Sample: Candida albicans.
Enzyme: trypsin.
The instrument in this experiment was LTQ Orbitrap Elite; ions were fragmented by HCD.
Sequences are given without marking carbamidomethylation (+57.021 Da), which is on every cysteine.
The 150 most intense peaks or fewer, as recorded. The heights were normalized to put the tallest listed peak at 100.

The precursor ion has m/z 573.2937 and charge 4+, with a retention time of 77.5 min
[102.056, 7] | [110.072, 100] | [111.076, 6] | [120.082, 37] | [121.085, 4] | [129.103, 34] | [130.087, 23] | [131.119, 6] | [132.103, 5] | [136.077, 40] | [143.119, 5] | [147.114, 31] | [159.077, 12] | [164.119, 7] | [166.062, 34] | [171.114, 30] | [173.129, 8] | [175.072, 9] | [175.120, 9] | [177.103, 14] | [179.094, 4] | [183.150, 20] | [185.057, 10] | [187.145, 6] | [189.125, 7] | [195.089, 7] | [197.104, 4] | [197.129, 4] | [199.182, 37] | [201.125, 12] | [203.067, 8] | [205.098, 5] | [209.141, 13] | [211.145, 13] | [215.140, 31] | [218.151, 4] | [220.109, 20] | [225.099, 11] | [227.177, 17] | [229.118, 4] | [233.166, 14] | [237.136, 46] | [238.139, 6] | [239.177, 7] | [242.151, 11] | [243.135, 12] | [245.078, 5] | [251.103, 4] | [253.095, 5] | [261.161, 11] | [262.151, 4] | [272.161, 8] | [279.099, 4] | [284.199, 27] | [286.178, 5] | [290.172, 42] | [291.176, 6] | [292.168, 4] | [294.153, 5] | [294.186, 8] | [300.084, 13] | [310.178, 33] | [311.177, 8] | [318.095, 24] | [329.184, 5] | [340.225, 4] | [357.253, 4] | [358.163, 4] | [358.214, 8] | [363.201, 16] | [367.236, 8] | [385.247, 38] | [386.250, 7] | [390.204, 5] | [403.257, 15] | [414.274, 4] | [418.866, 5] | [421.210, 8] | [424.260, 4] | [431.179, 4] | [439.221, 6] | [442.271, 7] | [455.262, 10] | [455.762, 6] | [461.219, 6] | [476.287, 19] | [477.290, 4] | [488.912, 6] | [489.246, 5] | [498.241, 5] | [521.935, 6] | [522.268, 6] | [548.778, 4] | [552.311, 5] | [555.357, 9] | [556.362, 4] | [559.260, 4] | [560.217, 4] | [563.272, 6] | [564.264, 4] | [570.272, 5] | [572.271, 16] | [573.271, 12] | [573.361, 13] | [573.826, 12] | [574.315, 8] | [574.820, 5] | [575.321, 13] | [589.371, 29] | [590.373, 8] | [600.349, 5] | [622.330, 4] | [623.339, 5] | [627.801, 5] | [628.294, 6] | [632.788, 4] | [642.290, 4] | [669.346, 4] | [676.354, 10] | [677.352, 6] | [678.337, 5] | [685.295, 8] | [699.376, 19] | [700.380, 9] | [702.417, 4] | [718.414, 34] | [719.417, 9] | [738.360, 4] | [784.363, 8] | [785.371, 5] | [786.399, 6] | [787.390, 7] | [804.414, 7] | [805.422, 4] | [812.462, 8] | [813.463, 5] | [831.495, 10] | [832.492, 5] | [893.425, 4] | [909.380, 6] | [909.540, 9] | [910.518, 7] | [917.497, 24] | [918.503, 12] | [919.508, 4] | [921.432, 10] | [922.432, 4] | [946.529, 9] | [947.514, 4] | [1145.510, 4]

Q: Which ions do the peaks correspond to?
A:
y1 147.114
y2 310.178
y3 439.221
y3 2+ 220.109
y4 552.311
y5 699.376
y6 812.462
y7 2+ 455.262
b2 237.136
b3 294.153
b6 669.346
b7 784.363
b8 921.432
b8 2+ 461.219
y1-H2O 129.103
y1-NH3 130.087
y2-H2O 292.168
y3-H2O 421.210
y11-H2O 2+ 676.354
b10-H2O 2+ 570.272
b14-H2O 2+ 787.390
a2 209.141
PLF internal 358.214
FIE internal 390.204
E immonium 102.056
H immonium 110.072
F immonium 120.082
Y immonium 136.077
H immonium iso1 111.076
F immonium iso1 121.085
b2 iso1 238.139
y7 2+ iso1 455.762
y5 iso1 700.380
b7 iso1 785.371
y6 iso1 813.463
b8 iso1 922.432

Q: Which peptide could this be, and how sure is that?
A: VHGFLDDHVHSHPLFIEYK
How sure: almost certain

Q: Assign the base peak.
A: The ion at m/z 110.072 is H immonium, corresponding to the immonium ion of histidine.

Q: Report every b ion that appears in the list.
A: b2, b3, b6, b7 and b8.

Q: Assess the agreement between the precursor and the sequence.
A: The expected m/z is 573.2905, making the error +5.5 ppm.